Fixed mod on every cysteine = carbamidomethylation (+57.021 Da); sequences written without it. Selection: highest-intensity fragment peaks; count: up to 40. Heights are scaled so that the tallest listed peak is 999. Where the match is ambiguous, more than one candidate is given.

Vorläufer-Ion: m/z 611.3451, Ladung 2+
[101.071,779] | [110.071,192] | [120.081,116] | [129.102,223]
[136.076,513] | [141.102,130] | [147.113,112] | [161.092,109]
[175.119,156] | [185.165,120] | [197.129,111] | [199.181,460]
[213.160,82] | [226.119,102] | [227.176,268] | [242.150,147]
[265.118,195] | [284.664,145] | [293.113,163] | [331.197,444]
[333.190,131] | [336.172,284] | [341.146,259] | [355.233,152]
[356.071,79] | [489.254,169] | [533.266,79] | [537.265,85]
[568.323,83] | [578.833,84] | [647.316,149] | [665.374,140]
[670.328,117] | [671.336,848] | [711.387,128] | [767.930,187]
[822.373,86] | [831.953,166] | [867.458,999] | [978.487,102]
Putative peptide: LLQPVPAGDPSK, probability 90%
Mods: none | Chemical formula: C55H92N14O17 | Calculated monoisotopic mass: 1220.6765 Da | Error: -0.7 ppm | Share of listed intensity explained: 62% | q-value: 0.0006 | Protein match: Conserved protein (Rv2749, O33291) | Position in protein: 88-99 | Measured neutral mass: 1220.676 Da
Explained peaks:
101.071: immonium Q
129.102: y1-H2O
147.113: y1
197.129: internal PV
199.181: a2
226.119: internal QP
227.176: b2
242.150: internal LQ
331.197: y3
336.172: y7^2
341.146: internal PAGD
355.233: b3
489.254: y10-H2O^2
537.265: internal PVPAGD
671.336: y7
867.458: y9
978.487: y10-NH3

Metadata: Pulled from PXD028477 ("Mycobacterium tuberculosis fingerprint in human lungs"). Species in the dataset: Homo sapiens and Mycobacterium tuberculosis H37Rv. Sample conditions: material: exhaled breath condensate; extract: total protein, trypsin digest. Digestion was done with trypsin. Tandem mass spectra were obtained on Q Exactive HF-X.